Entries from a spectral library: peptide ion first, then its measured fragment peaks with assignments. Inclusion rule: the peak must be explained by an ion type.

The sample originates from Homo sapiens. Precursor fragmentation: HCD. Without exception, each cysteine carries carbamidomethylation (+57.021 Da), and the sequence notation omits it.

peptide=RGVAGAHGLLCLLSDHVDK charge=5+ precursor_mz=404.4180
(110.072,24) "H immonium"
(129.102,6) "y1-H2O"
(130.087,7) "y1-NH3"
(133.043,29) "C(cam) immonium"
(147.113,9) "y1"
(173.129,3) "int LS-CO"
(199.181,13) "int LL-CO"
(201.124,3) "int LS"
(209.140,3) "int HV-CO"
(214.130,3) "b2"
(227.176,4) "int LL"
(237.135,4) "int HV"
(246.128,10) "int LC-CO"
(249.638,5) "y4++"
(253.094,4) "int DH"
(262.140,6) "y2"
(274.122,3) "int LC"
(285.204,4) "a3"
(307.152,2) "y5++"
(313.199,5) "b3"
(322.115,6) "int SDH-H2O"
(325.180,26) "b7++"
(340.126,13) "int SDH"
(341.661,3) "y6-H2O++"
(350.667,21) "y6++"
(352.162,4) "int DHV"
(353.691,100) "b8++"
(361.209,5) "y3"
(398.204,3) "y7-H2O++"
(407.209,21) "y7++"
(410.233,76) "b9++"
(439.194,6) "int SDHV"
(453.209,2) "int LSDH"
(463.751,5) "y8++"
(466.775,36) "b10++"
(484.301,3) "a6"
(498.267,12) "y4"
(512.295,14) "b6"
(546.791,13) "b11++"
(613.295,8) "y5"
(649.351,3) "b7"
(700.326,33) "y6"
(706.373,4) "b8"
(813.409,10) "y7"
(819.453,2) "b9"
ID confidence: secure

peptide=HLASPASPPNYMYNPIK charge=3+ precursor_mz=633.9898
(110.072,42) "H immonium"
(129.103,14) "y1-H2O"
(130.087,10) "y1-NH3"
(136.076,100) "Y immonium"
(147.113,16) "y1"
(223.156,10) "a2"
(251.152,35) "b2"
(304.179,9) "b3-H2O"
(357.247,8) "y3"
(391.211,12) "b4-H2O"
(409.219,17) "b4"
(577.318,11) "b6"
(618.810,63) "y10++"
(646.331,55) "b7-H2O"
(664.345,36) "b7"
(765.405,13) "y6"
(928.450,12) "y7"
(1139.556,55) "y9"
ID confidence: secure

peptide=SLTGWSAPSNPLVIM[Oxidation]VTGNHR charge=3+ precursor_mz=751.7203
(159.077,8) "int TG"
(159.091,50) "W immonium"
(173.128,67) "a2"
(175.119,14) "y1"
(201.123,45) "b2"
(216.114,6) "int GW-CO"
(244.108,11) "int GW"
(281.124,20) "int PSN-H2O"
(284.160,6) "b3-H2O"
(299.135,29) "int PSN"
(302.171,14) "b3"
(312.179,7) "y2"
(327.146,6) "int TGW-H2O"
(341.182,23) "b4-H2O"
(345.155,14) "int TGW"
(359.193,11) "b4"
(370.170,7) "int APSN"
(426.220,8) "y3"
(432.190,9) "int TGWS"
(483.242,25) "y4"
(509.272,10) "int PSNPL"
(517.275,18) "a5"
(527.261,9) "b5-H2O"
(545.271,8) "b5"
(584.289,38) "y5"
(608.339,15) "int PSNPLV"
(626.845,28) "y11++"
(632.302,6) "b6"
(683.359,25) "y6"
(685.337,9) "b7-H2O"
(743.910,23) "y14-CH4SO++"
(766.398,23) "y7-CH4SO"
(775.907,100) "y14++"
(779.429,6) "y15-CH4SO++"
(802.915,7) "y15-NH3++"
(811.426,33) "y15++"
(830.392,37) "y7"
(846.430,6) "y16-NH3++"
(854.942,41) "y16++"
(879.479,26) "y8-CH4SO"
(943.478,63) "y8"
(947.987,7) "y17++"
(976.494,8) "y18++"
(976.993,12) "y18++ isotope"
(978.550,13) "y9-CH4SO"
(983.456,6) "b10-H2O"
(1042.545,29) "y9"
(1188.684,19) "y11-CH4SO"
(1252.681,45) "y11"
(1550.809,8) "y14"
ID confidence: secure

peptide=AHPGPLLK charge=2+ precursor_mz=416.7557
(110.071,17) "H immonium"
(127.087,1) "int PG-CO"
(129.102,6) "y1-H2O"
(130.086,5) "y1-NH3"
(147.113,6) "y1"
(155.081,6) "int PG"
(181.108,32) "a2"
(183.149,5) "int PL-CO"
(209.103,96) "b2"
(211.144,4) "int PL"
(235.119,1) "int HP"
(242.186,1) "y2-H2O"
(252.134,7) "int PGP"
(260.197,5) "y2"
(268.165,4) "int GPL"
(312.707,2) "y6++"
(324.228,3) "int PLL"
(363.176,1) "b4"
(365.218,28) "int PGPL"
(381.240,5) "y7++"
(452.320,1) "y4-H2O"
(470.333,12) "y4"
(478.302,27) "int PGPLL"
(527.354,9) "y5"
(573.314,5) "b6"
(624.407,100) "y6"
(686.397,2) "b7"
ID confidence: secure

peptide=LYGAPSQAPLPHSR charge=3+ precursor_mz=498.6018
(136.076,40) "Y immonium"
(175.120,11) "y1"
(185.093,5) "int PS"
(221.093,5) "int YG"
(248.636,4) "y4++"
(249.161,78) "a2"
(262.152,3) "y2"
(277.156,25) "b2"
(292.130,6) "int YGA"
(295.141,8) "int PSQ-H2O"
(313.152,14) "int PSQ"
(334.177,30) "b3"
(353.705,6) "y6++"
(377.220,9) "a4"
(384.190,17) "int APSQ"
(405.215,10) "b4"
(444.740,4) "y8-NH3++"
(453.253,3) "y8++"
(496.265,37) "y4"
(536.292,4) "y10-H2O++"
(536.786,8) "y10-NH3++"
(545.296,100) "y10++"
(580.813,7) "y11++"
(594.328,3) "int PSQAPL"
(600.318,4) "y12-H2O++"
(609.327,39) "y12++"
(690.858,13) "y13++"
(706.402,71) "y6"
(777.441,19) "y7"
(905.500,5) "y8"
(992.530,6) "y9"
ID confidence: secure